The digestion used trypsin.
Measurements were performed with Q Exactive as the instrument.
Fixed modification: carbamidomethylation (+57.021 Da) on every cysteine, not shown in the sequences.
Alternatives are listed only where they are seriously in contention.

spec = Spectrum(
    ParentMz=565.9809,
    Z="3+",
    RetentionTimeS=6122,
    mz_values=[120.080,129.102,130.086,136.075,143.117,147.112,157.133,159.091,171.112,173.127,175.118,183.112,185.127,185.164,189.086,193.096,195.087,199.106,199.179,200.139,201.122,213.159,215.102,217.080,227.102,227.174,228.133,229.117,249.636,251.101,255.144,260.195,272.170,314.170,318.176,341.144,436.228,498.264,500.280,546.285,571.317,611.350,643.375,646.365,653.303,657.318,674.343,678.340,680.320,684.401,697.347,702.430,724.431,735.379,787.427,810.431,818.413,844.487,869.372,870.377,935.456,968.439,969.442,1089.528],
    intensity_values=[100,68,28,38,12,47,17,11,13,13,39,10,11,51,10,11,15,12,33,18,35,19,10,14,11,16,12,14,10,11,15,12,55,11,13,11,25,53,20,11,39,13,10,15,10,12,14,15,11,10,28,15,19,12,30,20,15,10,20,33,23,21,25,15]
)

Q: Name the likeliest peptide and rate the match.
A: DLKPENIVLQDINGK
Estimated confidence: very strong, 99%

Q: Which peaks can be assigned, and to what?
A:
- y1-H2O+, 129.102
- y1-NH3+, 130.086
- y1+, 147.112
- a2+, 201.122
- b2+, 229.117
- y3+, 318.176
- y5+, 546.285
- y6-NH3+, 657.318
- y6+, 674.343
- b6-NH3+, 680.320
- b6+, 697.347
- y7+, 787.427
- b7+, 810.431

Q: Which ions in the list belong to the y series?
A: y1, y3, y5, y6 and y7.

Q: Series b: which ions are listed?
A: b2, b6 and b7.

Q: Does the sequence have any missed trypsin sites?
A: The peptide contains none.